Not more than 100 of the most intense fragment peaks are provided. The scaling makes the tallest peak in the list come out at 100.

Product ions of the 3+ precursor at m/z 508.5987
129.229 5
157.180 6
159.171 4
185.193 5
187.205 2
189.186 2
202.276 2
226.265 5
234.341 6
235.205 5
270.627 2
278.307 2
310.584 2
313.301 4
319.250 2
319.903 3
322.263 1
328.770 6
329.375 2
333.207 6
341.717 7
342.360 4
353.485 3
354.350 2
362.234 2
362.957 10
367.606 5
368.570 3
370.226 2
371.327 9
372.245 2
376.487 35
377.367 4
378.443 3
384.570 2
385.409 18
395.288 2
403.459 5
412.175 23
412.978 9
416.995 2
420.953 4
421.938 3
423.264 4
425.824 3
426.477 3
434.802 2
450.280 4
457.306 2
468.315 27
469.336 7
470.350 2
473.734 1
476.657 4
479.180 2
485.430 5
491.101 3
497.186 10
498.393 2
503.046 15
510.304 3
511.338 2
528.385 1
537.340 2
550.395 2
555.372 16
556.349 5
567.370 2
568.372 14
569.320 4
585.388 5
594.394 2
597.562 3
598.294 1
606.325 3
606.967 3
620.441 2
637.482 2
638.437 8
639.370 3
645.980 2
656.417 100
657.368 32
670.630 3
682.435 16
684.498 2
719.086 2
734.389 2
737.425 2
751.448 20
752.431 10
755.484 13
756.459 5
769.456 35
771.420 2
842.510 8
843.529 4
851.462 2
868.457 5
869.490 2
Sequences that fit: {"SPKPSANSVTSPHSK": "tentative, 60%", "something unlisted": "tentative, 40%"}
Precursor neutral mass: 1522.774 Da
Fragment annotation:
- 868.457: b9

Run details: Experimental condition: run type: standard. Fragmentation by HCD. The sample consists of synthetic peptides.